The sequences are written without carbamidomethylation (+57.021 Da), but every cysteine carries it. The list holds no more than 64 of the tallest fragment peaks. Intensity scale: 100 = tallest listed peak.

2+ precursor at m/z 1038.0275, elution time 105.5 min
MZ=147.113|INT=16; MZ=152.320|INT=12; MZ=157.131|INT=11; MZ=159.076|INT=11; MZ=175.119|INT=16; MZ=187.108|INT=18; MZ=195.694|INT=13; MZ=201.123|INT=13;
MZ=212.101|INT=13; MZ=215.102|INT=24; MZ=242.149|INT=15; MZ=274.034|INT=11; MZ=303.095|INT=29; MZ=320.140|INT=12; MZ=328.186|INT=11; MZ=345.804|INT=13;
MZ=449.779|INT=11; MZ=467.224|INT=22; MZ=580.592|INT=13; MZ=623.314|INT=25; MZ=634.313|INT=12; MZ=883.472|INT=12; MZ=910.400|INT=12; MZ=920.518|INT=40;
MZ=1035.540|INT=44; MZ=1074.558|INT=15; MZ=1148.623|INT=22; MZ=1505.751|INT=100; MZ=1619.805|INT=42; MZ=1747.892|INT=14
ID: DVLQNPEMLDALIGVYER (99%)
Mass error: -0.0 ppm
Explained intensity: 65%
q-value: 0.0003
Measured neutral mass: 2074.040 Da
Residues the ladder does not order: D1-V2, P6-M8, A11-I13, G14-V15, Y16-E17
Peak labels: 175.119 y(1); 187.108 a(2); 212.101 NP internal; 215.102 b(2); 242.149 LQ internal; 328.186 b(3); 467.224 y(3); 623.314 y(5); 910.400 b(8)-NH3; 920.518 y(8); 1035.540 y(9); 1148.623 y(10); 1505.751 y(13); 1619.805 y(14)

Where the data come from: Enzymatic digestion was performed using trypsin. Instrument of acquisition: Q Exactive HF.